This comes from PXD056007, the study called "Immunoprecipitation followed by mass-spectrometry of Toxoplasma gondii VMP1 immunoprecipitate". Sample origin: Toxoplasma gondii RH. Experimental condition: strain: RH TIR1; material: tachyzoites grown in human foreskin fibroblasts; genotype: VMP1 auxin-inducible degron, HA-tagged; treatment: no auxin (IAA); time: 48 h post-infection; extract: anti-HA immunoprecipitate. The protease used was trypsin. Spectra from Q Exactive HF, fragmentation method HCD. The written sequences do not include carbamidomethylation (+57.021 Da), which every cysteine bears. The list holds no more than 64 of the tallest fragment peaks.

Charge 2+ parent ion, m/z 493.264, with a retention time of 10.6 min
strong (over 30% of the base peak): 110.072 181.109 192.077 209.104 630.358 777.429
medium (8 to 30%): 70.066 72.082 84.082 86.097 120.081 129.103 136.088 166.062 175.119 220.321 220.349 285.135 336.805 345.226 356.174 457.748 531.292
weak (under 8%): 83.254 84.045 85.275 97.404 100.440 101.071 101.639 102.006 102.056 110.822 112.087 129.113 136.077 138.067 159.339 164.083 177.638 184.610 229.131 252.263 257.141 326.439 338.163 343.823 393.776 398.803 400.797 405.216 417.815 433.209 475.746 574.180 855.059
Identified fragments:
- 175.119: y1
- 345.226: y3
- 531.292: y5
- 630.358: y6
- 777.429: y7
- 457.748: y8^2
- 209.104: b2
- 356.174: b3
- 229.131: y2-NH3
- 257.141: y5-H2O^2
- 338.163: b3-H2O
- 181.109: a2
- 285.135: internal HF
- 433.209: internal FVGE
- 72.082: V immonium
- 84.045: E-H2O immonium
- 102.056: E immonium
- 110.072: H immonium
- 112.087: R-NH3 immonium
- 120.081: F immonium
- 129.113: R immonium
Best hit: AHFVGEVAR, high
Modifications: none
Calculated mass: 984.5141 Da
Residues whose order the peaks leave open: G5-E6, V7-A8